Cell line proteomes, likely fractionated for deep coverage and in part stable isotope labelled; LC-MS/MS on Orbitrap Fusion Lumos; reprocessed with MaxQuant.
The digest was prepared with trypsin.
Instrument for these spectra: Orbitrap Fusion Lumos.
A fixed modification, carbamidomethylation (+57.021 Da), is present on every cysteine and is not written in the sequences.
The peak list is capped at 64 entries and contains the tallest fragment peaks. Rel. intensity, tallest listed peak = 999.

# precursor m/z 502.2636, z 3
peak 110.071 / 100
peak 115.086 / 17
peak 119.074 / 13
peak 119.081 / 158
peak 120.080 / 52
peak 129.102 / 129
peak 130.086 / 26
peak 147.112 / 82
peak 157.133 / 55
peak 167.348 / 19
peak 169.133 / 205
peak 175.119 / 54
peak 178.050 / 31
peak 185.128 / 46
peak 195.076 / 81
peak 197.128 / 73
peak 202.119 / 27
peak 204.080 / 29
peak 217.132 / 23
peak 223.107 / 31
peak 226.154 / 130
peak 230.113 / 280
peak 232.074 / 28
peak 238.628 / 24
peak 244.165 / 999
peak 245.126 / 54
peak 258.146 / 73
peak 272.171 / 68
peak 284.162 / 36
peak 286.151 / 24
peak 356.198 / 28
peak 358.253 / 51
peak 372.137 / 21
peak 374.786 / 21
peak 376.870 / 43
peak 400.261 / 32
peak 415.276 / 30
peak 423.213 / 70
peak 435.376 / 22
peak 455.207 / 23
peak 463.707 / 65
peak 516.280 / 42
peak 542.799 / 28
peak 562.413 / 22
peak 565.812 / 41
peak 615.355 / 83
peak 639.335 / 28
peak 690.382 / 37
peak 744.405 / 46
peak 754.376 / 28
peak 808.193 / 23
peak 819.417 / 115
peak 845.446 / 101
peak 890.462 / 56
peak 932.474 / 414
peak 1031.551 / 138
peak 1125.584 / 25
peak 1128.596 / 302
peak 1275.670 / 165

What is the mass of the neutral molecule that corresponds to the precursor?
1503.769 Da = 3 × (m/z − 1.00728).

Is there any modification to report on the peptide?
Modifications to report: none.

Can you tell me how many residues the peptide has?
13 amino acid residues.

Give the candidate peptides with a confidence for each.
TQFPVSTESQKPR, probability 99%

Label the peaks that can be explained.
y1+ 175.119
y2+ 272.171
y3+ 400.261
y5+ 615.355
y6+ 744.405
y7+ 845.446
y8+ 932.474
y9+ 1031.551
y9++ 516.280
y10+ 1128.596
y10+++ 376.870
y11+ 1275.670
b2+ 230.113
a2+ 202.119
int(PVS) 284.162
imm(F) 120.080